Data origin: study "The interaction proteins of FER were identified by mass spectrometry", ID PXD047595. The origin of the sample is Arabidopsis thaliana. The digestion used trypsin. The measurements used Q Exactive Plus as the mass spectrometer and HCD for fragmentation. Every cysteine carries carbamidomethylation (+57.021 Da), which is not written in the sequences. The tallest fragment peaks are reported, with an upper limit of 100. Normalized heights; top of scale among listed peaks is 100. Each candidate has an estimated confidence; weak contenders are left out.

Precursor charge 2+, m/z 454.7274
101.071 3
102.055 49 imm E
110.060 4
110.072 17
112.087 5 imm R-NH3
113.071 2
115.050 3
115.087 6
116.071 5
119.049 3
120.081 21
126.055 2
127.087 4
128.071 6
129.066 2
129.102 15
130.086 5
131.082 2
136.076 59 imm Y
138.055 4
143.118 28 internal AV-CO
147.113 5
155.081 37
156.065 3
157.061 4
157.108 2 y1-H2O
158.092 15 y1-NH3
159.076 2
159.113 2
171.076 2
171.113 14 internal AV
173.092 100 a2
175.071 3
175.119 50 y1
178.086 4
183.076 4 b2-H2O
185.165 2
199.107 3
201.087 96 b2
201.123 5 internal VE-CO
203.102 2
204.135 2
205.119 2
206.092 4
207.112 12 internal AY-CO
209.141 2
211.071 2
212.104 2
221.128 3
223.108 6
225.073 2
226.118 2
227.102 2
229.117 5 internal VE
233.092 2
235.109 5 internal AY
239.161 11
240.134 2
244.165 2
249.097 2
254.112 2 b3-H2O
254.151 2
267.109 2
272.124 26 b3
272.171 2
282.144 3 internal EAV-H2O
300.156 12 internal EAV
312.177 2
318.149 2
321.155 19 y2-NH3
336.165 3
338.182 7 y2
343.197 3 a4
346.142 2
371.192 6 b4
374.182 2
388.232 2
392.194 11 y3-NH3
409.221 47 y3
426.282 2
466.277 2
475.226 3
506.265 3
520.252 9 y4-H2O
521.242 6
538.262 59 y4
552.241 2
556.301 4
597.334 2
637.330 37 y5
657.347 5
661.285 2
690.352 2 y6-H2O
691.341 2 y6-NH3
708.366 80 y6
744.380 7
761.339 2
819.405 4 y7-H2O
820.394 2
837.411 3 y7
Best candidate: AEAVEAYR [0.99]
Molecular formula: C39H61N11O14; Calculated mass: 907.4399 Da; Mass error: +0.3 ppm; Explained intensity: 74%; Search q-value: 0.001; Observed mass: 907.440 Da; Cleavage: one end was not made by the enzyme; Order taken from the database: none